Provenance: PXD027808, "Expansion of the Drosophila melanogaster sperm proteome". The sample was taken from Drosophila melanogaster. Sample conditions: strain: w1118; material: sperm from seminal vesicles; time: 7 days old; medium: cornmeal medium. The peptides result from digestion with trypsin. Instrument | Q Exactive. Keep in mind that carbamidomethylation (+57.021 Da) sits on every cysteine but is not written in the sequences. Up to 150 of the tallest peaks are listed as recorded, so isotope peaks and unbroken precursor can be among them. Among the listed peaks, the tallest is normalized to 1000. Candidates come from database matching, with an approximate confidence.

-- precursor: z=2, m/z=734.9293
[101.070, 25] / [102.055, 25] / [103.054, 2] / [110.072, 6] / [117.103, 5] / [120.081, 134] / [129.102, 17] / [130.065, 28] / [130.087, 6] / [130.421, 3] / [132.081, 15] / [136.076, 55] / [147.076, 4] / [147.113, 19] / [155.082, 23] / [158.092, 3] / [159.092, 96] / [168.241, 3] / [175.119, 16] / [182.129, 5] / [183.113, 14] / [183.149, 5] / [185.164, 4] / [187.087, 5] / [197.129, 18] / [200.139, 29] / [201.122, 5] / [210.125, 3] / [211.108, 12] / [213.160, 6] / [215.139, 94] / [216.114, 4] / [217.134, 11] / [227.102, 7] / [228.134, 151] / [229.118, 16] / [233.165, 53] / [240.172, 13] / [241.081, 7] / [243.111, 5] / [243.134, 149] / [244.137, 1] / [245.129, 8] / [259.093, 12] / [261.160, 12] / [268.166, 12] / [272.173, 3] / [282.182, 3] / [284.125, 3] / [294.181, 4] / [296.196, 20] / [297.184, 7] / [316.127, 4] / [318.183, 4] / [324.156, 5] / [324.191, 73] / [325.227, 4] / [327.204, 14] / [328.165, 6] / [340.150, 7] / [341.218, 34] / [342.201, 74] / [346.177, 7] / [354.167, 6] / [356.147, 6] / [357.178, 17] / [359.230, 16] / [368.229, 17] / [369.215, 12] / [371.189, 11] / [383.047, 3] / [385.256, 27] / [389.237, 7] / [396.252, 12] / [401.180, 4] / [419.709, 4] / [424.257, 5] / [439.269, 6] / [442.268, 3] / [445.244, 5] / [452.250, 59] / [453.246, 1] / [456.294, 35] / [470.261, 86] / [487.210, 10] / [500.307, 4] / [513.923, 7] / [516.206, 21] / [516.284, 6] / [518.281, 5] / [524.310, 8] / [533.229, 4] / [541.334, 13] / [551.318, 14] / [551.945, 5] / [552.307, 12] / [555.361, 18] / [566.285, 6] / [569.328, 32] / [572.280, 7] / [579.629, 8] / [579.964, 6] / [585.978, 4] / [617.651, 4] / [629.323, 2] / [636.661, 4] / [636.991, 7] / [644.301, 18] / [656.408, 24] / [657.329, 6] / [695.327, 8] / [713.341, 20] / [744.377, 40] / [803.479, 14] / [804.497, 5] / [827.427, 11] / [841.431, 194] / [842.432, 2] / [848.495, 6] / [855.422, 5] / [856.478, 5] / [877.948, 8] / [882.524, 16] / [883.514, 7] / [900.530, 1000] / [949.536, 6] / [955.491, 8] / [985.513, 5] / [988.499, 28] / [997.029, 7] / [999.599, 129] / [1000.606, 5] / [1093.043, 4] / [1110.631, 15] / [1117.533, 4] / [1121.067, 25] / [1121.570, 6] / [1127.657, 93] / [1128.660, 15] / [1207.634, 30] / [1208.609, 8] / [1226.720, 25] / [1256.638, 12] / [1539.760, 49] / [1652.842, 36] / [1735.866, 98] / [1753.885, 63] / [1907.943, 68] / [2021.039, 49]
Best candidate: ELVQVPFTVAPLR
Match probability: 99%
Calculated mass: 1467.8449 Da
Precursor error: -0.6 ppm
Intensity explained: 63%
Bonds covered: 10 of 12
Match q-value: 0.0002
Peak annotations: 101.070 Q immonium, 102.055 a1, 120.081 F immonium, 158.092 y1-NH3, 175.119 y1, 183.113 TV-H2O internal, 185.164 LV-CO internal, 197.129 VP internal, 200.139 VQ-CO internal, 201.122 TV internal, 213.160 LV internal, 215.139 a2, 217.134 PF-CO internal, 228.134 VQ internal, 243.134 b2, 244.137 b2 iso1, 245.129 PF internal, 268.166 VAP internal, 282.182 APL internal, 324.191 b3-H2O, 327.204 VQV internal, 328.165 PFT-H2O internal, 341.218 LVQ internal, 342.201 b3, 346.177 PFT internal, 368.229 y3-NH3, 369.215 TVAP internal, 385.256 y3, 424.257 VQVP internal, 439.269 y4-NH3, 442.268 a4, 445.244 VPFT internal, 452.250 b4-H2O, 456.294 y4, 470.261 b4, 500.307 y9++, 516.284 PFTVA internal, 541.334 a5, 551.318 b5-H2O, 552.307 b5-NH3, 555.361 y5, 569.328 b5, 656.408 y6, 803.479 y7, 882.524 y8-H2O, 900.530 y8, 999.599 y9, 1000.606 y9 iso1, 1110.631 y10-NH3, 1127.657 y10, 1128.660 y10 iso1, 1226.720 y11
Probably co-isolated: DREDKPPPAHIGPELTPGIYGWEEFPPEELEK (5+), giving 147.113 y1, 389.237 y3, 401.180 b3, 516.206 b4, 518.281 y4, 644.301 b5, 744.377 y6, 841.431 y7, 988.499 y8, 1256.638 b11, 1539.760 b14, 1652.842 b15, 1753.885 b16, 2021.039 b19